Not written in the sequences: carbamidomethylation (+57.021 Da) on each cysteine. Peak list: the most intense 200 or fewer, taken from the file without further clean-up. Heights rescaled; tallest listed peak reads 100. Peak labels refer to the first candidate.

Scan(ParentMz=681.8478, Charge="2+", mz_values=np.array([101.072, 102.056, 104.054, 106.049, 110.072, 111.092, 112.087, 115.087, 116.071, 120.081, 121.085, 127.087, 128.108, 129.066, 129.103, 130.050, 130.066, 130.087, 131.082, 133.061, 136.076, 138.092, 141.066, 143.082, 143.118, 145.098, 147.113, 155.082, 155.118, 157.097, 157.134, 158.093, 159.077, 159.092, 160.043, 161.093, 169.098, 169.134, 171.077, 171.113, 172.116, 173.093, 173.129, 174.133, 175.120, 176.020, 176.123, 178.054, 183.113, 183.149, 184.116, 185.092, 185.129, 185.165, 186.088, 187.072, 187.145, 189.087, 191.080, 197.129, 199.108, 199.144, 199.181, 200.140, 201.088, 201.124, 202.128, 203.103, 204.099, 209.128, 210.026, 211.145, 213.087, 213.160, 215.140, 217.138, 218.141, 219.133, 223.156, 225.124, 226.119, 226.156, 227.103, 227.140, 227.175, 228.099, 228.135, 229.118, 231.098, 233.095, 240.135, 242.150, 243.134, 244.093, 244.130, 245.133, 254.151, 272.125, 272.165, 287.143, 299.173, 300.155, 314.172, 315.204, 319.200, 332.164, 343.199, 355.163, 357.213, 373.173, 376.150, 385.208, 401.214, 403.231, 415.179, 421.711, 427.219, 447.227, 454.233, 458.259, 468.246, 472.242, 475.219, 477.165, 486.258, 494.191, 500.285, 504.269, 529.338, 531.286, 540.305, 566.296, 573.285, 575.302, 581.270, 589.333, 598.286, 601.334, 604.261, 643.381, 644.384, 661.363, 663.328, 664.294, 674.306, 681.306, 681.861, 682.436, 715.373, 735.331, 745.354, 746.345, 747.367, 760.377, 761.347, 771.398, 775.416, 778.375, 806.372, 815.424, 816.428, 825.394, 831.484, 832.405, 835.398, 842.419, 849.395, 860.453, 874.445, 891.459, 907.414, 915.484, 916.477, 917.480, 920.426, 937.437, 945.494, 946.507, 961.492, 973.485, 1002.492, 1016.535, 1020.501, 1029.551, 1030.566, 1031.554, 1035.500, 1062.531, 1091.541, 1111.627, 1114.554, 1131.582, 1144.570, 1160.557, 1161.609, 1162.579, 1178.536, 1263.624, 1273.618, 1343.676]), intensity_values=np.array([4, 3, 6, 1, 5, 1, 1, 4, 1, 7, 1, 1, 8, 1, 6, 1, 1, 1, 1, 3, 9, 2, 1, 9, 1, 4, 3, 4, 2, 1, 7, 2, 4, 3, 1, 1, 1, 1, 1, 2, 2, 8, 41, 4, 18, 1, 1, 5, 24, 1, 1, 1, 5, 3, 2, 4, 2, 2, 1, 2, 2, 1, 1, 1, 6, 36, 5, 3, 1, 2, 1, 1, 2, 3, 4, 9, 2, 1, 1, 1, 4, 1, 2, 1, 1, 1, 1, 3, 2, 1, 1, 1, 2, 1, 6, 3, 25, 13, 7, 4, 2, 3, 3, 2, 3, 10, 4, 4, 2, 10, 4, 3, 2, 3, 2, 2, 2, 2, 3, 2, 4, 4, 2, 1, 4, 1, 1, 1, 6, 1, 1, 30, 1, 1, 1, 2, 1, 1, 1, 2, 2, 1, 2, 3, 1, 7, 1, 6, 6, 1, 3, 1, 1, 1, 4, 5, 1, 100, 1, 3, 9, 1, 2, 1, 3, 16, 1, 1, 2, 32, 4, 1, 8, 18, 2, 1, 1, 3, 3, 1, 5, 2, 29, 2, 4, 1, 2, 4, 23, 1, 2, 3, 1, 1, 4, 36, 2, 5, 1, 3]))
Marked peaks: 175.12 y_1 +R, 403.23 y_3 +VE, 566.30 y_4 +Y, 778.38 y_6 +PD, 891.46 y_7 +L, 1020.50 y_8 +E, 1091.54 y_9 +A, 1162.58 y_10 +A, 1263.62 y_11 +T, 201.12 b_2 +VT, 272.17 b_3 +A, 343.20 b_4 +A, 472.24 b_5 +E, 158.09 y_1-NH3, 664.29 y_5-NH3, 761.35 y_6-NH3, 1002.49 y_8-H2O, 1144.57 y_10-H2O, 573.29 y_10-NH3++, 183.11 b_2-H2O, 254.15 b_3-H2O, 454.23 b_5-H2O, 173.13 a_2, 315.20 a_4, 115.09 int(AA-CO), 143.08 int(AA), 145.10 int(TA-CO), 155.08 int(TA-H2O), 173.09 int(TA), 183.15 int(LP-CO), 185.09 int(PD-CO), 201.09 int(AE), 211.15 int(LP), 213.09 int(PD), 215.14 int(EL-CO), 225.12 int(EL-H2O), 226.12 int(TAA-H2O), 229.12 int(VE), 243.13 int(EL), 244.13 int(TAA), 272.13 int(AAE), 314.17 int(AEL), 373.17 int(TAAE), 376.15 int(PDY), 385.21 int(AAEL), 475.22 int(PDYV), 604.26 int(PDYVE), 102.06 imm E, 112.09 imm R-NH3, 136.08 imm Y, 174.13 a_2 M+1, 176.12 y_1 M+1, 184.12 b_2-H2O M+1, 202.13 b_2 M+1
Sequence: VTAAELPDYVER
Match confidence: high
Elemental formula: C60H95N15O21 | Mass error: -1.2 ppm | Bonds covered: 9 of 11 | Protein match: assimilatory sulfite reductase (ferredoxin) (sir, A0ABY3YXW1) | Position in protein: 526-537 | Species: Streptomyces rimosus | Order not fixed by the main ion series: P7-D8, V10-E11

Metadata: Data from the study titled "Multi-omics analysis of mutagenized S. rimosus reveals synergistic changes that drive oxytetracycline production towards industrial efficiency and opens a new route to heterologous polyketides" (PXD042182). The biological material was derived from Streptomyces rimosus subsp. rimosus. Conditions of this sample: material: cells. The sample was digested using trypsin. Spectra from Q Exactive HF. Peaks come from MaxQuant's processed lists, in which most multiply charged fragments are given as 1+.